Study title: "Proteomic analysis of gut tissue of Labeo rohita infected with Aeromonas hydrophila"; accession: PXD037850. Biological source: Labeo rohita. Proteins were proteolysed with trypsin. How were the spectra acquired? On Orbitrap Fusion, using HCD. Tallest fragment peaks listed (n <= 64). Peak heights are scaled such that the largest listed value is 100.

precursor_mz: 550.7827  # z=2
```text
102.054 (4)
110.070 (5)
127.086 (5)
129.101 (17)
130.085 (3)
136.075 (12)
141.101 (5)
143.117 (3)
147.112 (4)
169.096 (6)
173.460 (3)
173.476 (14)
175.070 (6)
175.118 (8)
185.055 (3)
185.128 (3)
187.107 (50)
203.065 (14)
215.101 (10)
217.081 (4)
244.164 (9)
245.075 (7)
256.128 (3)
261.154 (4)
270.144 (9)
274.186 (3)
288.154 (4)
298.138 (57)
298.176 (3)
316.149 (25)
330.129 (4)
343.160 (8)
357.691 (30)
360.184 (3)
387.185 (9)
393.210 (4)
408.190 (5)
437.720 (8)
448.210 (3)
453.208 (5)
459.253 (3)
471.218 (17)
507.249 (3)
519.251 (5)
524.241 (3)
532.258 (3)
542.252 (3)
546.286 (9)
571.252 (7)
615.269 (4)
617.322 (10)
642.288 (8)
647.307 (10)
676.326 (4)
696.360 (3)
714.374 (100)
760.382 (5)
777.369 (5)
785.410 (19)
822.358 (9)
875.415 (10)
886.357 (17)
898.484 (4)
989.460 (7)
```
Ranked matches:
1. DSLAPASSQPK | 0.99
PTMs: none
Theoretical neutral mass: 1099.5510 Da
Explained intensity: 56%
Protein: PDZ and LIM domain 7 isoform X2 (ROHU_018838, A0A498N3Z6)
Organism: Labeo rohita
Measured neutral mass: 1099.551 Da
Fragment matches: 129.101 [y1-18] | 130.085 [y1-17] | 141.101 [AP-28 internal] | 147.112 [y1] | 169.096 [AP internal] | 175.070 [a2] | 185.055 [b2-18] | 185.128 [LA internal] | 203.065 [b2] | 244.164 [y2] | 256.128 [PAS internal] | 288.154 [a3] | 298.138 [b3-18] | 316.149 [b3] | 357.691 [y7^2+] | 387.185 [b4] | 393.210 [y8^2+] | 459.253 [y4] | 471.218 [PASSQ internal] | 546.286 [y5] | 617.322 [y6] | 696.360 [y7-18] | 714.374 [y7] | 785.410 [y8]
Likely co-fragmented peptide: INDIQATGDR (2+), giving 175.118 [y1] | 343.160 [b3] | 448.210 [y4] | 519.251 [y5] | 647.307 [y6] | 875.415 [y8] | 989.460 [y9]